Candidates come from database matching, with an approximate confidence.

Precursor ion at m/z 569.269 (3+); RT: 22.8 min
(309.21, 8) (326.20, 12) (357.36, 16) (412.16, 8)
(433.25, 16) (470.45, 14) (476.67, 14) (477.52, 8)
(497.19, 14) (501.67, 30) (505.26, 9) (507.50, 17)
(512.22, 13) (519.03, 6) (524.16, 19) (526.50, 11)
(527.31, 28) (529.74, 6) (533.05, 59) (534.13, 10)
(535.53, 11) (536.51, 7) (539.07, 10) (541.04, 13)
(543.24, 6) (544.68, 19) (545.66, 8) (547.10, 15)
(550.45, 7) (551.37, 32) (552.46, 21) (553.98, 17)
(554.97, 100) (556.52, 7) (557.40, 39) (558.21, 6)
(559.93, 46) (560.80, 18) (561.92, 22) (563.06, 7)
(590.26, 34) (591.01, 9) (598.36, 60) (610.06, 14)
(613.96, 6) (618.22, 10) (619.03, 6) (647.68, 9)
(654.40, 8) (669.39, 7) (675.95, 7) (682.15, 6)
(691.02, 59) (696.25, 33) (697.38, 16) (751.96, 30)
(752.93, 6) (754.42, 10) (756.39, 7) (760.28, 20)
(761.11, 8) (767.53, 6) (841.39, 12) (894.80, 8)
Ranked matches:
1) YR(+6)PPQGC(cam)SGVADC(cam)AR(+6) | 99%
Modified residues: a heavy SILAC label on R2, carbamidomethylation on C7, carbamidomethylation on C13 and a heavy SILAC label on R15
Molecular formula: C56[13C]12H108N24O23S2
Theoretical neutral mass: 1704.7863 Da
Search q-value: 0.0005
Protein: Pre-B-cell leukemia transcription factor-interacting protein 1 (Pbxip1, Q3TVI8)
Residues: 578-592
Taxon: Mus musculus
Residues the ladder does not order: Y1-R2, P3-Q5, C13-R15
Peaks accounted for:
(309.21, 8)(b2-17) (326.20, 12)(b2) (357.36, 16)(n/a) (412.16, 8)(y3)
(433.25, 16)(b7^2) (470.45, 14)(n/a) (476.67, 14)(b8^2) (477.52, 8)(n/a)
(497.19, 14)(n/a) (501.67, 30)(y9^2) (505.26, 9)(b9^2) (507.50, 17)(n/a)
(512.22, 13)(n/a) (519.03, 6)(n/a) (524.16, 19)(n/a) (526.50, 11)(n/a)
(527.31, 28)(y4) (529.74, 6)(y10^2) (533.05, 59)(n/a) (534.13, 10)(n/a)
(535.53, 11)(n/a) (536.51, 7)(n/a) (539.07, 10)(n/a) (541.04, 13)(n/a)
(543.24, 6)(n/a) (544.68, 19)(n/a) (545.66, 8)(n/a) (547.10, 15)(n/a)
(550.45, 7)(n/a) (551.37, 32)(n/a) (552.46, 21)(n/a) (553.98, 17)(n/a)
(554.97, 100)(b10^2) (556.52, 7)(n/a) (557.40, 39)(n/a) (558.21, 6)(n/a)
(559.93, 46)(n/a) (560.80, 18)(n/a) (561.92, 22)(n/a) (563.06, 7)(n/a)
(590.26, 34)(b11^2) (591.01, 9)(n/a) (598.36, 60)(y5) (610.06, 14)(n/a)
(613.96, 6)(n/a) (618.22, 10)(n/a) (619.03, 6)(n/a) (647.68, 9)(n/a)
(654.40, 8)(n/a) (669.39, 7)(n/a) (675.95, 7)(n/a) (682.15, 6)(n/a)
(691.02, 59)(y13^2) (696.25, 33)(n/a) (697.38, 16)(n/a) (751.96, 30)(n/a)
(752.93, 6)(n/a) (754.42, 10)(y7) (756.39, 7)(n/a) (760.28, 20)(n/a)
(761.11, 8)(n/a) (767.53, 6)(n/a) (841.39, 12)(y8) (894.80, 8)(n/a)

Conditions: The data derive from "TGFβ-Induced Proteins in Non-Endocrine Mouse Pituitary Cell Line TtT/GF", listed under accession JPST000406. Sample origin: Mus musculus. Experimental condition: strain: TtT/GF; material: cultured cells; silac mix: vehicle (light) and SB431542 TGFβ receptor I inhibitor (heavy); fraction: fraction 18. Cleaved with trypsin. MS used: LTQ Orbitrap. Low-resolution MS/MS; allow 0.5 m/z on fragment masses.